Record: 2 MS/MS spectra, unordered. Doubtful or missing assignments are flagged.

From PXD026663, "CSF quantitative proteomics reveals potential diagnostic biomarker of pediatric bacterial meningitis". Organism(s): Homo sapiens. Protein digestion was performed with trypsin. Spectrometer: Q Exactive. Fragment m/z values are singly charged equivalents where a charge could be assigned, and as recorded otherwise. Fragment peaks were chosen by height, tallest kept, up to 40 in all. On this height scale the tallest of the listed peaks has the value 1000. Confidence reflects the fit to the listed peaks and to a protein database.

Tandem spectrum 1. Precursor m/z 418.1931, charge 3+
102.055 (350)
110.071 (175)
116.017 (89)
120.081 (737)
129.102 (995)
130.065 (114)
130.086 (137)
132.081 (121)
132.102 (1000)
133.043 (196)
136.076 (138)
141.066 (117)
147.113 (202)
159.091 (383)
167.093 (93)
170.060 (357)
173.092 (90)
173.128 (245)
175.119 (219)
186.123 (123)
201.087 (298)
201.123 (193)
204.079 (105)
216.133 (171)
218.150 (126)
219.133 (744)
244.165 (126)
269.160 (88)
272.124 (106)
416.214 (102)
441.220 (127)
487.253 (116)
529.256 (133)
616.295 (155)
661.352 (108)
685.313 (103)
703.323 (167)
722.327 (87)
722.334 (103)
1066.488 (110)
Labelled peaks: 175.12 [y(1) +R] | 441.22 [y(3) +HE] | 722.33 [y(5) +SH[+57.0215]] | 1066.49 [y(8) +C[+57.0215]AL] | 102.06 [immonium E] | 110.07 [immonium H] | 133.04 [immonium C(cam)] | 159.09 [immonium W]
Candidates: {"WC[+57.0215]ALSH[+57.0215]HER": "weak"}

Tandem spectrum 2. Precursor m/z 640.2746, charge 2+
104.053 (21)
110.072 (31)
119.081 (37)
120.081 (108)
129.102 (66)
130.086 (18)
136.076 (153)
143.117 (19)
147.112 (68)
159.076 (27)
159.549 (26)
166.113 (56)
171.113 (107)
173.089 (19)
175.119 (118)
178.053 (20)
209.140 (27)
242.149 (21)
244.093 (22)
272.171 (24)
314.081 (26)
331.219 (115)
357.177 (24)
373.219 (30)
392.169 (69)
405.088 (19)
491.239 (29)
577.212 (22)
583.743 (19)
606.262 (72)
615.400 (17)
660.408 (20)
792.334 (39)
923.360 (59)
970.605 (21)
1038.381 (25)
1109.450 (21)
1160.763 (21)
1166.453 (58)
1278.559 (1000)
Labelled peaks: 175.12 [y(1) +R] | 392.17 [y(3) +C[+57.0215]G] | 491.24 [y(4) +V] | 606.26 [y(5) +D] | 792.33 [y(6) +E[+57.0215]] | 923.36 [y(7) +M] | 1038.38 [y(8) +D] | 1109.45 [y(9) +A] | 1166.45 [y(10) +G] | 583.74 [y(10)++] | 171.11 [b(2) +LG] | 242.15 [b(3) +A] | 357.18 [b(4) +D] | 143.12 [a(2)] | 244.09 [int(GAD)] | 104.05 [immonium M]
Candidates: {"LGADME[+57.0215]DVC[+57.0215]GR": "weak", "LGADM[+57.0215]EDVC[+57.0215]GR": "very weak"}
The fragments leave the site open.